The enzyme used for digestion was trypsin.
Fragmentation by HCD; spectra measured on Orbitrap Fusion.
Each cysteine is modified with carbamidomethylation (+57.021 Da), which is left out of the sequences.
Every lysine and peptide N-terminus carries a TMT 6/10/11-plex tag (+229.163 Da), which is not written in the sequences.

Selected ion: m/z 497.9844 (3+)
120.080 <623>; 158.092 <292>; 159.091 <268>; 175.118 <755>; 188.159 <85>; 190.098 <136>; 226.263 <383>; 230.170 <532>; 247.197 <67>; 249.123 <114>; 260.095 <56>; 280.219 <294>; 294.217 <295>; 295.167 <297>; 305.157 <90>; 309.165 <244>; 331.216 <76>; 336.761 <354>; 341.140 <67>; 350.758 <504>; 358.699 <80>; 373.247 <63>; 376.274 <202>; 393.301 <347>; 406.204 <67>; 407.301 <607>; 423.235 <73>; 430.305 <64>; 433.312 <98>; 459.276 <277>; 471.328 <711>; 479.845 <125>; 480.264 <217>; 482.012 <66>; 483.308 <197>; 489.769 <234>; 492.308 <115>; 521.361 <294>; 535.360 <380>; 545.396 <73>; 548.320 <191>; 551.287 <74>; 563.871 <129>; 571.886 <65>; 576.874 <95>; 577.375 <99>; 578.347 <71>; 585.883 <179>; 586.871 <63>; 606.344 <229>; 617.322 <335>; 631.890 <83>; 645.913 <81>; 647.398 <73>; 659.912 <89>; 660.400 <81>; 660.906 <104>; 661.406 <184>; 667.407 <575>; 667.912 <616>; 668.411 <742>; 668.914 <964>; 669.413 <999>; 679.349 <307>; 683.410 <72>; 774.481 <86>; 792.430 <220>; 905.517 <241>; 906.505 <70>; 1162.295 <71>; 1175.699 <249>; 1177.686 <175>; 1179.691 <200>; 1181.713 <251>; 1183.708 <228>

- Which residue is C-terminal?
  It is arginine (R).

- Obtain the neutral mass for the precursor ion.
  1490.931 Da, from (m/z − 1.00728) × 3.

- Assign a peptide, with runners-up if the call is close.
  {"KLIQQTFR": "99%"}

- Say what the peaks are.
  y1 175.118, y3 423.235, y4 551.287, y5 679.349, y6 792.430, y7 905.517, b1++ 294.217, b2++ 350.758, b3++ 407.301, b4++ 471.328, b5++ 535.360, b6++ 585.883, y1-NH3 158.092, y2-NH3 305.157, y3-NH3 406.204, b6-H2O++ 576.874, b6-NH3++ 577.375, p-NH3+++ 492.308, imm. F 120.080, tag ion 230.170

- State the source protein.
  Focal adhesion kinase 1 (PTK2, Q05397), residues 222 to 229.

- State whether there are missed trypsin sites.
  Missed after K1; count 1.

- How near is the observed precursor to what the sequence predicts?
  The theoretical m/z is 497.9852, which gives an error of -1.7 ppm.

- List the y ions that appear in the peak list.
  y1, y3, y4, y5, y6 and y7.